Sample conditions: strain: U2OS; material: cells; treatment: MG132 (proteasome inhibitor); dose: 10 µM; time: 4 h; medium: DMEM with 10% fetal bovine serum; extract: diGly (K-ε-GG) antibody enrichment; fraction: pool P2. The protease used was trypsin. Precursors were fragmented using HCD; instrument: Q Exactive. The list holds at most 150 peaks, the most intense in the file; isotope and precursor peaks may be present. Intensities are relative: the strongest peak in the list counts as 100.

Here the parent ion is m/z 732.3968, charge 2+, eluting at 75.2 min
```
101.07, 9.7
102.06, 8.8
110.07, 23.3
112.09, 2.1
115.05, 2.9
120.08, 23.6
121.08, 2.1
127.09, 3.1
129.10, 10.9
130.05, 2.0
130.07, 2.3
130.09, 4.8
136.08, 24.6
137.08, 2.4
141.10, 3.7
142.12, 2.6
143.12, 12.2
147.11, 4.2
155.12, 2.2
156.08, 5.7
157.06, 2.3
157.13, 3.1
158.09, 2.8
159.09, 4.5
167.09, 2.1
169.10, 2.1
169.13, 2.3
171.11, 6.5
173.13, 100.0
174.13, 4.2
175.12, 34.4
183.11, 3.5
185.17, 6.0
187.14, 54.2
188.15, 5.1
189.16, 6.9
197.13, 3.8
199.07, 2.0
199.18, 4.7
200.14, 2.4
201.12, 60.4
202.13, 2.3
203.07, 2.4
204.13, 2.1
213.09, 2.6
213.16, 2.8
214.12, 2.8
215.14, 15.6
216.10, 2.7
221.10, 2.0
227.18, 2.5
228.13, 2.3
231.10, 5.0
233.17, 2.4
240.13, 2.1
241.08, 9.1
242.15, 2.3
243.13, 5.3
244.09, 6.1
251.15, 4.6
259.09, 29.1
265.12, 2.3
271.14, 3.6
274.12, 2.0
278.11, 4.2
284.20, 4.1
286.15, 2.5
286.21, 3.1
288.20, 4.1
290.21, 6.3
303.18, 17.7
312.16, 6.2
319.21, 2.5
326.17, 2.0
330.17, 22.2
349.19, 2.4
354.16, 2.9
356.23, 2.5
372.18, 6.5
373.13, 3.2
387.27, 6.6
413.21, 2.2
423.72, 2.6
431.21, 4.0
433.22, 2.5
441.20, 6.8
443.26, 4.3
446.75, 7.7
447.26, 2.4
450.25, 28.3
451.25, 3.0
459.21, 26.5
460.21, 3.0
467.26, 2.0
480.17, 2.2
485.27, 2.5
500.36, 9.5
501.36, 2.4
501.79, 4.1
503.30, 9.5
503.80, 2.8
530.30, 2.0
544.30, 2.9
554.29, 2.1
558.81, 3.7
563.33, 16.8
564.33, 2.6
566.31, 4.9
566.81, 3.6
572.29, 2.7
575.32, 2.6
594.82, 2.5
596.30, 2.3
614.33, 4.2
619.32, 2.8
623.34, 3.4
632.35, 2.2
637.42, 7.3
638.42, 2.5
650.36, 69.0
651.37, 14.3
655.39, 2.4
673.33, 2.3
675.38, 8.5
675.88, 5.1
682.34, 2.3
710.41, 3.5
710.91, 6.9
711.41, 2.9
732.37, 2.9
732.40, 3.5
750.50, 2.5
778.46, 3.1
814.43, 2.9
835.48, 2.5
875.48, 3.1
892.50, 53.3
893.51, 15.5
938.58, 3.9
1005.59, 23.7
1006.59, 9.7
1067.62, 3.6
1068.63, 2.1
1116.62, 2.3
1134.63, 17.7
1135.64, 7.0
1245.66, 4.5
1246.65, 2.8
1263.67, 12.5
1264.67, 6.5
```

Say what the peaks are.
ion	m/z
y1+	175.12
y2+	303.18
y3+	450.25
y4+	563.33
y5+	650.36
y6+	892.50
y6++	446.75
y7+	1005.59
y7++	503.30
y8+	1134.63
y9+	1263.67
b2+	201.12
b3+	330.17
b4+	459.21
b5+	572.29
b6+	814.43
y1-NH3+	158.09
y2-NH3+	286.15
y3-NH3+	433.22
y6-NH3+	875.48
y8-H2O+	1116.62
y8-H2O++	558.81
y9-H2O+	1245.66
y9-H2O++	623.34
b2-H2O+	183.11
b3-H2O+	312.16
b4-H2O+	441.20
b5-H2O+	554.29
a2+	173.13
a4+	431.21
a5+	544.30
LE-CO internal	215.14
EE-CO internal	231.10
EE-H2O internal	241.08
LE internal	243.13
EE internal	259.09
LEE-H2O internal	354.16
IK(gg) internal	356.23
LEE internal	372.18
IK(gg)S internal	443.26
EIK(gg)-H2O internal	467.26
EIK(gg) internal	485.27
Q immonium	101.07
E immonium	102.06
R-NH3 immonium	112.09
F immonium	120.08
F immonium M+1	121.08
a2+ M+1	174.13
b2+ M+1	202.13
y6++ M+1	447.26
y3+ M+1	451.25
b4+ M+1	460.21
y7++ M+1	503.80
y4+ M+1	564.33
y5+ M+1	651.37
y6+ M+1	893.51
y7+ M+1	1006.59
y8+ M+1	1135.64
y9+ M+1	1264.67

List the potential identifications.
#1 SLEEIK(gg)SLFQR 0.99

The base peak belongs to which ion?
It is a2+ at m/z 173.13: the first 2 residues (SL), charge 1+, minus CO.

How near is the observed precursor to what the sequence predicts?
The theoretical m/z is 732.3963, which gives an error of +0.7 ppm.

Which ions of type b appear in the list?
b2, b3, b4, b5 and b6.

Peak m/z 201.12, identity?
Peak at m/z 201.12, assigned b2+: the first 2 residues (SL), charge 1+.